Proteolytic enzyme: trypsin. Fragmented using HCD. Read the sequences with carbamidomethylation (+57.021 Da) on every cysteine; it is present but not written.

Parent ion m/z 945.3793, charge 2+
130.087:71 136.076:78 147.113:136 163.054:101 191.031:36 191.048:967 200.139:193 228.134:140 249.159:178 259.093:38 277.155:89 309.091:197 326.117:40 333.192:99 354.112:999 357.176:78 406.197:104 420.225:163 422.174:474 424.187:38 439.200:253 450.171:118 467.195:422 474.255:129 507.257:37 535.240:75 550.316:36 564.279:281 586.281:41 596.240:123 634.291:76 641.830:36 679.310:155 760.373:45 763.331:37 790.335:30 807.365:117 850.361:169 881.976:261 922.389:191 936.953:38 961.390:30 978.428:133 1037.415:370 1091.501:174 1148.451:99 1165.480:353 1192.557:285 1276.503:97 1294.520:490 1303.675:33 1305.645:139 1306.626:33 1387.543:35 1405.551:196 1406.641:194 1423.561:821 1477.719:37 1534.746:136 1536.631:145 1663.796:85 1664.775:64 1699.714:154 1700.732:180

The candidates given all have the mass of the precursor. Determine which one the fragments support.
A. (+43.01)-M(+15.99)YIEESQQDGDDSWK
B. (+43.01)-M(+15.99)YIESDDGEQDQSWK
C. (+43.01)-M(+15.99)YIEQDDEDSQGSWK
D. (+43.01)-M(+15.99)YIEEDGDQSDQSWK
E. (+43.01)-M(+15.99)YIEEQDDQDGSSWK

E, (+43.01)-M(+15.99)YIEEQDDQDGSSWK. Matched fragment ions of the b and y series: 13 for A, 12 for B, 13 for C, 13 for D and 19 for E.

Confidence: 99%
Fragment annotation:
354.112  b(2)+
191.048  b(1)+
1423.561  y(12)+
1294.520  y(11)+
467.195  b(3)+
1037.415  y(9)+
1165.480  y(10)+
564.279  y(5)+
439.200  a(3)+
1405.551  y(12)-H2O+
922.389  y(8)+
249.159  YI-CO internal
850.361  y(14)++
420.225  y(3)+
679.310  y(6)+
1699.714  y(14)+
1536.631  y(13)+
147.113  y(1)+
596.240  b(4)+
807.365  y(7)+
406.197  YIE internal
163.054  a(1)+
1148.451  y(10)-NH3+
333.192  y(2)+
1276.503  y(11)-H2O+
277.155  YI internal
136.076  imm Y
535.240  YIEE internal
130.087  y(1)-NH3+
326.117  a(2)+
259.093  EE internal
507.257  y(4)+
790.335  y(7)-NH3+